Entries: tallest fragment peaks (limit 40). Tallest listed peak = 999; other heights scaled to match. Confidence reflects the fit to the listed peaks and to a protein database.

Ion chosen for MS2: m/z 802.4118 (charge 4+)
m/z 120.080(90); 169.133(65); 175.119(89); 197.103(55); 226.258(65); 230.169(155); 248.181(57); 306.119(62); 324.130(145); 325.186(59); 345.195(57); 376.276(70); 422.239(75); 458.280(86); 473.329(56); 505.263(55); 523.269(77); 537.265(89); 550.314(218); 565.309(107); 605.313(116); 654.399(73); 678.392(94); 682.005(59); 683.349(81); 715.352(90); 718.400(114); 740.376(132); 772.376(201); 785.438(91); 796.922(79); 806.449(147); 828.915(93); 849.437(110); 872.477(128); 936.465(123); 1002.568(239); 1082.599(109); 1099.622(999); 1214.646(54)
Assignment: (tmt)-DLM(ox)LMSHLQDNIQHADPPVQILYNR, secure
Molecular formula: C137[13C]4H225N38[15N]O42S2; Intensity explained: 79%; Order not fixed by the main ion series: L8-D10, Q13-A15, P18-V19, L22-N24
Fragment matches: 175.12: y1 | 565.31: y4 | 678.39: y5 | 806.45: y6 | 1002.57: y8 | 1099.62: y9 | 550.31: y9++ | 1214.65: y10 | 345.20: b1 | 458.28: b2 | 605.31: b3 | 718.40: b4 | 849.44: b5 | 936.47: b6 | 537.27: b7++ | 715.35: b10++ | 772.38: b11++ | 828.92: b12++ | 1082.60: y9-NH3 | 654.40: b4-CH4SO | 785.44: b5-CH4SO | 872.48: b6-CH4SO | 324.13: internal-HAD | 325.19: internal-PVQ | 422.24: internal-PPVQ | 230.17: cleaved tag

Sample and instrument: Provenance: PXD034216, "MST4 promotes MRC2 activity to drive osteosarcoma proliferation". Sample origin: Homo sapiens. Digest: trypsin. Recorded with HCD fragmentation (instrument: Orbitrap Fusion).